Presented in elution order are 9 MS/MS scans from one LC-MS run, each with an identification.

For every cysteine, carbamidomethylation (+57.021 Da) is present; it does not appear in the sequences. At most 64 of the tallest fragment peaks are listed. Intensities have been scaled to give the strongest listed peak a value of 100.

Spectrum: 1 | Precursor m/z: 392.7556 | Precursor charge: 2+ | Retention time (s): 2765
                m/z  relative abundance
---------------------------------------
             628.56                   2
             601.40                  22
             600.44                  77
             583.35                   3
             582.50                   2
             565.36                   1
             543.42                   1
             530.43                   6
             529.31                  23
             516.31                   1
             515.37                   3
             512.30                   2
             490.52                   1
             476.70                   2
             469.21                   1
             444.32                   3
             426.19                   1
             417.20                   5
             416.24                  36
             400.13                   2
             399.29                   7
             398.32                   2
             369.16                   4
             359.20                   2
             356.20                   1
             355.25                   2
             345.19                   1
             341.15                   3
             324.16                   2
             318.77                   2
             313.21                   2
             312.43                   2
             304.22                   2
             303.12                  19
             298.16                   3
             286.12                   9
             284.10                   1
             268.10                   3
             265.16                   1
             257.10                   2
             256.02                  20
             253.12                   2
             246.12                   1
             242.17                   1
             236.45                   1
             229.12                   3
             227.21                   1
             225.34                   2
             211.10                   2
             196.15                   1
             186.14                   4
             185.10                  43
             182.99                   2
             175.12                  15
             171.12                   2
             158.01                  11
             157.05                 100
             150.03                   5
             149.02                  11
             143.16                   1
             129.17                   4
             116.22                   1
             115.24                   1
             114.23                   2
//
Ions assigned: y_1 at 175.12; y_3 at 303.12; y_4 at 416.24; y_5 at 529.31; y_6 at 600.44; b_2 at 185.10; b_3 at 256.02; b_4 at 369.16; y_2-NH3 at 229.12; y_3-NH3 at 286.12; y_4-NH3 at 399.29; y_6-NH3 at 583.35; a_2 or y_1-H2O at 157.05; y_4-NH3 13C at 400.13; y_4 13C at 417.20; y_5 13C at 530.43; y_6 13C at 601.40
Leading candidate: AIALLGAR
Confidence: near certain
Elemental formula: C35H65N11O9 | Monoisotopic mass: 783.4967 Da | Mass error: -0.0 ppm

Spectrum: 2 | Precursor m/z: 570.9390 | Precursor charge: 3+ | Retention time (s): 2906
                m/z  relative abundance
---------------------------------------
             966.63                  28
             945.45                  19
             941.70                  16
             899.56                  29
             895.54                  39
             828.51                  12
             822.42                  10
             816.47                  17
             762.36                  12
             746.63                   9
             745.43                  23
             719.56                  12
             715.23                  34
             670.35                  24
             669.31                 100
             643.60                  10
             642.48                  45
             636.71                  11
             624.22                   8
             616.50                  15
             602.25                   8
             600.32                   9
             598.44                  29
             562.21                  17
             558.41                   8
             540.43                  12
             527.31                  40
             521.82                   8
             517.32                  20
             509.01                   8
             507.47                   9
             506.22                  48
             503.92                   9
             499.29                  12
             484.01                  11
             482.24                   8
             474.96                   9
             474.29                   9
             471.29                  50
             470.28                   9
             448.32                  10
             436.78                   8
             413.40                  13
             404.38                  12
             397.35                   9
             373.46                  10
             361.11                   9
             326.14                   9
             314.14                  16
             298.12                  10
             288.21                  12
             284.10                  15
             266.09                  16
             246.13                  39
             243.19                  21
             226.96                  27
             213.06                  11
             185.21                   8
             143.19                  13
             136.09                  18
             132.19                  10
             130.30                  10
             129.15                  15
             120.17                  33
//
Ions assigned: y_2 at 284.10; y_3 at 470.28; y_4 at 527.31; y_5 at 598.44; y_6 at 745.43; y_7 at 816.47; y_8 at 945.45; y_9^2 at 521.82; b_4 at 506.22; b_5 at 669.31; b_7 at 895.54; b_7^2 at 448.32; b_8 at 966.63; b_8^2 at 484.01; a_1 or y_1-H2O at 129.15; imm. F at 120.17; imm. Y at 136.09; b_5 13C at 670.35; y_6 13C at 746.63
Leading candidate: RYADYPEAFAGWHK
Confidence: near certain
Elemental formula: C81H107N21O21 | Monoisotopic mass: 1709.7950 Da | Mass error: +0.1 ppm

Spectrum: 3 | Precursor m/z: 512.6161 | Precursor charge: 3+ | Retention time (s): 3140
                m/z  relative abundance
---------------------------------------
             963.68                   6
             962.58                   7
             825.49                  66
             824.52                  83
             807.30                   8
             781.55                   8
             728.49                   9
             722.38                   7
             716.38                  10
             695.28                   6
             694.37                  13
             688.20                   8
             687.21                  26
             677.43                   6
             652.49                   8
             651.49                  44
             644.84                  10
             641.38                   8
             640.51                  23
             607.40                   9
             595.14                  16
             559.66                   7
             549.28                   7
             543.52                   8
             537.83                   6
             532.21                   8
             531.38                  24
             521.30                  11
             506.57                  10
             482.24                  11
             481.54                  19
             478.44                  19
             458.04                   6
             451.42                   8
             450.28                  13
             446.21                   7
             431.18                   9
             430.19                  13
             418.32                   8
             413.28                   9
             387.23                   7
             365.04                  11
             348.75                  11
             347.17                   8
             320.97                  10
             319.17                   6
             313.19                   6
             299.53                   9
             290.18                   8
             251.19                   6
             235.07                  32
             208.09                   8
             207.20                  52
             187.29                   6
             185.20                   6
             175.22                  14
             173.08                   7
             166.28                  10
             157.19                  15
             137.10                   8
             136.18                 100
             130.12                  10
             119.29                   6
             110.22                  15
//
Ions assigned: y_1 at 175.22; y_4 at 430.19; y_5 at 543.52; y_6 at 640.51; y_6^2 at 320.97; y_8 at 824.52; y_9^2 at 481.54; y_10^2 at 537.83; y_11^2 at 595.14; y_12^2 at 651.49; y_13^2 at 687.21; b_2 at 235.07; y_1-H2O at 157.19; b_6-H2O at 694.37; a_2 at 207.20; imm. H at 110.22; imm. Y at 136.18; y_6 13C at 641.38; b_6-H2O 13C at 695.28
Leading candidate: YALNLHPSPLPTGR
Confidence: near certain
Elemental formula: C70H110N20O19 | Monoisotopic mass: 1534.8256 Da | Mass error: +0.6 ppm

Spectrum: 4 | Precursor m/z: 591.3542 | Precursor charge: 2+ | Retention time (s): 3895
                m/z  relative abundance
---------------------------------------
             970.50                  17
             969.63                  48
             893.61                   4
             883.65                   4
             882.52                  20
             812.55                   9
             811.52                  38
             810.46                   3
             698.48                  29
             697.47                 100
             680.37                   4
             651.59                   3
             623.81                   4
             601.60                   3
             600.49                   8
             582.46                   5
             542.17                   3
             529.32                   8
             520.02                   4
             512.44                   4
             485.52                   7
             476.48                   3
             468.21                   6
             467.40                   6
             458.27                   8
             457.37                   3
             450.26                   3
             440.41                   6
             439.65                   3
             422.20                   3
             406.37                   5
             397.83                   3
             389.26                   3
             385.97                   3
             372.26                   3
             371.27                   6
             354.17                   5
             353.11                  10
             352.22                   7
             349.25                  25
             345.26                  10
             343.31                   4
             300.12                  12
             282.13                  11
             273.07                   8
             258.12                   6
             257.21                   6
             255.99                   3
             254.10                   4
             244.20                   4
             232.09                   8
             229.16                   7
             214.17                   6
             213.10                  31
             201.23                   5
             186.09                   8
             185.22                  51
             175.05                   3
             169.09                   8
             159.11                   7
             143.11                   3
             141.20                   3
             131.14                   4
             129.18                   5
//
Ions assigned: y_3 at 343.31; y_8 at 698.48; y_10 at 969.63; b_2 at 213.10; b_7 at 697.47; b_7^2 at 349.25; y_1-H2O at 129.18; y_2-NH3 at 229.16; a_2 at 185.22; a_9 at 811.52; a_3 or y_7^2 at 300.12; y_10 13C at 970.50
Leading candidate: VIDRVGGAAPVK
Confidence: very likely
Elemental formula: C52H92N16O15 | Monoisotopic mass: 1180.6928 Da | Mass error: +0.9 ppm

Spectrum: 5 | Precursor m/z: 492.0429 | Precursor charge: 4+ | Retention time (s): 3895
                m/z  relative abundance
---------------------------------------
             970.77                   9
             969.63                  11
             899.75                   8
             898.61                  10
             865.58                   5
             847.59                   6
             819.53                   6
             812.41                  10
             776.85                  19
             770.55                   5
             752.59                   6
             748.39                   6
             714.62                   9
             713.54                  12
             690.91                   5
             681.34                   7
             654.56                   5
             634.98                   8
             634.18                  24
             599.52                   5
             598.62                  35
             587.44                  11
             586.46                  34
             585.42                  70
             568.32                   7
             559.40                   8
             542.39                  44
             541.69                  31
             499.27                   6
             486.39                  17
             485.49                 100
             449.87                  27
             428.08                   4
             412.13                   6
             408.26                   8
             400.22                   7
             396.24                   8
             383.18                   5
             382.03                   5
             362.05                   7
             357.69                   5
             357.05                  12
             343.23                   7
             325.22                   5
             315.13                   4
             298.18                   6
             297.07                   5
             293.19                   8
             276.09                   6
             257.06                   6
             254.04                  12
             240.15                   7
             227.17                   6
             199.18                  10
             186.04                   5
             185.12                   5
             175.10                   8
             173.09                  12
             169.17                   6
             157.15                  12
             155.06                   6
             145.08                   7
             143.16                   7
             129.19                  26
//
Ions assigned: y_1 at 175.10; y_5 at 585.42; y_5^2 at 293.19; y_6 at 713.54; y_8 at 898.61; y_8^2 at 449.87; y_9 at 969.63; y_9^2 at 485.49; y_11^2 at 598.62; y_12^2 at 634.18; y_15^2 at 776.85; y_16^2 at 812.41; y_17^2 at 847.59; b_2 at 173.09; b_4 at 343.23; b_9 at 770.55; y_1-H2O at 157.15; b_4-H2O at 325.22; b_5-H2O at 396.24; a_2 at 145.08; y_10^2 or y_16^3 at 541.69; y_5 13C at 586.46
Leading candidate: ATVAAGDLALIAGQKPVITR
Confidence: near certain
Elemental formula: C87H153N25O26 | Monoisotopic mass: 1964.1419 Da | Mass error: +0.3 ppm

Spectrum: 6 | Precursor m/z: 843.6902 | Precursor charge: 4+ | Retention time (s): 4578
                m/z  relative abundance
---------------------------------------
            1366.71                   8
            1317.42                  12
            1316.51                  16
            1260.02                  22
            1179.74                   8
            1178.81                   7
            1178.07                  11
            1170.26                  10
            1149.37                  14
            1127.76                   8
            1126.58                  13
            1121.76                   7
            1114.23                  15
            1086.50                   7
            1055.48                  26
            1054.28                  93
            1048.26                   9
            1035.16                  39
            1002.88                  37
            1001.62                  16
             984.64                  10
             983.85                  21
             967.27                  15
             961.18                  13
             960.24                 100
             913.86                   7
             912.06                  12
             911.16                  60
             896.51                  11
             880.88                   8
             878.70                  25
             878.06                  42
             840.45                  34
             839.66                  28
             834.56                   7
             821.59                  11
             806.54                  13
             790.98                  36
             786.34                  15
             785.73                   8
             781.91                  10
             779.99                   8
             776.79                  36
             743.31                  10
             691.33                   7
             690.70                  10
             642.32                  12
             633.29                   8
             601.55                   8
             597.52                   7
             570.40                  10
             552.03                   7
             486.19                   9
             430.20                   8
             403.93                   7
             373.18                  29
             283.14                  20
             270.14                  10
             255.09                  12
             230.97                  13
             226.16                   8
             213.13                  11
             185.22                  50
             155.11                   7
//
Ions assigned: y_8 at 806.54; y_8^2 at 403.93; y_18^2 at 880.88; y_21^3 at 690.70; y_23^2 at 1114.23; y_23^3 at 743.31; y_24^2 at 1178.07; y_24^3 at 785.73; y_25^2 at 1260.02; y_25^3 at 840.45; y_26^2 at 1316.51; y_26^3 at 878.06; y_27^3 at 911.16; y_28^3 at 960.24; y_29^3 at 983.85; y_30^3 at 1002.88; y_32^3 at 1054.28; b_2 at 213.13; b_3 at 270.14; b_7 at 642.32; y_7-H2O at 691.33; a_2 at 185.22; y_21^2 or y_31^3 at 1035.16
Leading candidate: VIGPGAFVIYQGTHGDAGASRADVILPGAAYAEK
Confidence: very likely
Elemental formula: C152H235N41O46 | Monoisotopic mass: 3370.7310 Da | Mass error: +0.2 ppm

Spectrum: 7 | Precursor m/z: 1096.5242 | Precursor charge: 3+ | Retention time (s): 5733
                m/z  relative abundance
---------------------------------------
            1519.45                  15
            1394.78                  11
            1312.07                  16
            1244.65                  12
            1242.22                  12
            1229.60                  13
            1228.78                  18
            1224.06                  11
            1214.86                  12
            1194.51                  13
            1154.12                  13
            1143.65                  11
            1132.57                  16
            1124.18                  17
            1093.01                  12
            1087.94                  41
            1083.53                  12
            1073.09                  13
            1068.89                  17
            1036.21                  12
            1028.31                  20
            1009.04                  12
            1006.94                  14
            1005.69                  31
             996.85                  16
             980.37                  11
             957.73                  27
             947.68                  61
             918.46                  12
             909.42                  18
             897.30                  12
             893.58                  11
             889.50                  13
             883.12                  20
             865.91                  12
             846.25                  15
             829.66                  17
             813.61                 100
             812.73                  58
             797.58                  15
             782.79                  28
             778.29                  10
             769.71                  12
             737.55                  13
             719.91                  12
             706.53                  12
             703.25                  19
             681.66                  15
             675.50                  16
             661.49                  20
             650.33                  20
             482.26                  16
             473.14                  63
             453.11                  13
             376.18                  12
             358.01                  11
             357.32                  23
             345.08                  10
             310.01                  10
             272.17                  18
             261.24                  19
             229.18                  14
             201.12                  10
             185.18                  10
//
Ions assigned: y_3 at 261.24; y_4 at 376.18; y_5 at 473.14; y_7 at 661.49; y_9 at 889.50; y_12 at 1244.65; y_16^2 at 812.73; y_19^2 at 947.68; b_2 at 229.18; b_4 at 357.32; b_13 at 1394.78; b_22^2 at 1143.65; a_2 at 201.12; a_3 at 272.17
Leading candidate: DIAGIWNSSEHALPGDPPGELEIVEGMPDGGK
Confidence: very likely
Elemental formula: C143H219N37O50S | Monoisotopic mass: 3286.5452 Da | Mass error: +1.7 ppm

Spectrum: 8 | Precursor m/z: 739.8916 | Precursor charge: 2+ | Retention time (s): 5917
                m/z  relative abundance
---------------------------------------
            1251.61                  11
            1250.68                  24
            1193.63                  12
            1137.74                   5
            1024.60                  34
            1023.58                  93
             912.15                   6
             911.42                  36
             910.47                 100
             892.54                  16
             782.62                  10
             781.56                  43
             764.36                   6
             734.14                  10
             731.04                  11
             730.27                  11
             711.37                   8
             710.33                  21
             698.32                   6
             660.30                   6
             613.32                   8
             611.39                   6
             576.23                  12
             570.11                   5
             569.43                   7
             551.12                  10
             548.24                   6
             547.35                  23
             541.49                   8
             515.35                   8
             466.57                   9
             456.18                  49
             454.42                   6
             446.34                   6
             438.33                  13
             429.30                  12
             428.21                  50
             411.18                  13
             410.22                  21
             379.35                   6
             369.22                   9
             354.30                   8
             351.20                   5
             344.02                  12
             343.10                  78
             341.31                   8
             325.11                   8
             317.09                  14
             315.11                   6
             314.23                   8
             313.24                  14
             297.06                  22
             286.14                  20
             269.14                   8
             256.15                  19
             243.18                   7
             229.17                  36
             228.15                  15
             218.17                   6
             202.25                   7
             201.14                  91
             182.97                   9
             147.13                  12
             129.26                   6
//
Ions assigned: y_1 at 147.13; y_2 at 218.17; y_3 at 317.09; y_4 at 446.34; y_5 at 547.35; y_6 at 710.33; y_7 at 781.56; y_8 at 910.47; y_9 at 1023.58; y_11 at 1193.63; y_12 at 1250.68; b_2 at 229.17; b_3 at 286.14; b_4 at 343.10; b_5 at 456.18; b_6 at 569.43; b_7 at 698.32; y_1-H2O at 129.26; y_7-NH3 at 764.36; y_8-H2O at 892.54; b_3-NH3 at 269.14; b_4-H2O at 325.11; b_5-H2O at 438.33; a_2 at 201.14; a_5 or y_4-H2O at 428.21; y_5 13C at 548.24; y_6 13C at 711.37; y_7 13C at 782.62; y_8 13C at 911.42; y_9 13C at 1024.60; y_12 13C at 1251.61
Leading candidate: DLGGLIEAYTEVAK
Confidence: near certain
Elemental formula: C66H107N15O23 | Monoisotopic mass: 1477.7664 Da | Mass error: +1.5 ppm

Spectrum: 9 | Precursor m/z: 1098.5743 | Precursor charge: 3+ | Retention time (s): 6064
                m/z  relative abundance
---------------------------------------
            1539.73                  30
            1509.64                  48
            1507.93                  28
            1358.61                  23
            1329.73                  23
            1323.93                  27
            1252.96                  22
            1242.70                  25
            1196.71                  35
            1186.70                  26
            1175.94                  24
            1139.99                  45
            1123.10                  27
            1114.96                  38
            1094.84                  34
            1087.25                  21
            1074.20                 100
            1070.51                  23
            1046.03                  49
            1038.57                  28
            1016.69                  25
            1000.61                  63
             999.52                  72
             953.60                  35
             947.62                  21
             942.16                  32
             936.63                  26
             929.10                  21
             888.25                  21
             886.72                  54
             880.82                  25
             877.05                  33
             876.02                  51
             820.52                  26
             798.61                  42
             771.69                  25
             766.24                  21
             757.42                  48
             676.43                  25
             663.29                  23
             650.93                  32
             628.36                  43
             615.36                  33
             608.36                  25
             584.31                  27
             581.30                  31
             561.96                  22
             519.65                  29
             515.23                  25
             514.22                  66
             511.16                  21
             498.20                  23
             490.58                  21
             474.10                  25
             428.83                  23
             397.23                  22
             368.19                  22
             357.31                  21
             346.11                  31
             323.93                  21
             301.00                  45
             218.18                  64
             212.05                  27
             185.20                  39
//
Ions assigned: y_2 at 218.18; y_3 at 346.11; y_5 at 514.22; y_6 at 628.36; y_7 at 757.42; y_9 at 999.52; b_6 at 615.36; b_10 at 1038.57; b_11^2 at 584.31; b_14 at 1507.93; b_16^2 at 876.02; b_5-H2O at 498.20; a_2 at 185.20; y_5 13C at 515.23
Leading candidate: LVSSEVRPAVENILNEGLSTWLEENPAQAK
Confidence: very likely
Elemental formula: C144H233N39O49 | Monoisotopic mass: 3292.6939 Da | Mass error: +2.2 ppm

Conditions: Sampled organism(s): Methylorubrum extorquens PA1. Experimental condition: strain: PA1; material: bacterial cells. Proteins were proteolysed with trypsin. The instrument in this experiment was Orbitrap Fusion; ions were fragmented by HCD. Low-resolution MS/MS; allow 0.5 m/z on fragment masses.